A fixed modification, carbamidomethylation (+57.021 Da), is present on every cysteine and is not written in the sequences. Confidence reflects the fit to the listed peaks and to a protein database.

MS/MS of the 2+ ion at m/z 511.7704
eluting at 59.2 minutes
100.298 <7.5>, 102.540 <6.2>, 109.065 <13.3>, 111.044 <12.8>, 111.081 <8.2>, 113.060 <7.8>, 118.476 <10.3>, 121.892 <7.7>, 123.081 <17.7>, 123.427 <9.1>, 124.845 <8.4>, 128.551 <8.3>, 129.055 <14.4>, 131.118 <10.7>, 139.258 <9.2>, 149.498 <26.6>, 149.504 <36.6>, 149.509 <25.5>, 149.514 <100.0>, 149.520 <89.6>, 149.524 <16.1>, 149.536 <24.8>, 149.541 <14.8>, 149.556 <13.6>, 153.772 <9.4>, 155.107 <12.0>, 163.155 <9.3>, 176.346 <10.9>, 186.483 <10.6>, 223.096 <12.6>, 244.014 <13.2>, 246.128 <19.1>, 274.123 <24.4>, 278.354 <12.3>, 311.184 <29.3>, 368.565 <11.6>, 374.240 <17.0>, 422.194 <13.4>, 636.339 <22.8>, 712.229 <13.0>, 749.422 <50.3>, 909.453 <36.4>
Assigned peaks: 374.24 is y3 | 636.34 is y5 | 749.42 is y6 | 909.45 is y7 | 274.12 is b2 | 246.13 is a2
Best candidate: ICLFDNIK [fairly confident, 95%]
Modified residues: only the fixed ones; Elemental formula: C46H75N11O13S; Error: -0.4 ppm; Share of listed intensity explained: 21%; Species: Plasmodium berghei; Neutral mass: 1021.526 Da; Order not fixed by the main ion series: F4-D5, N6-K8

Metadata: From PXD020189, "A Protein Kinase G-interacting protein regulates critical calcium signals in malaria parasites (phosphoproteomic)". Source organism: Plasmodium berghei ANKA. Protease used: trypsin. What were the spectra measured on? Orbitrap Fusion Lumos.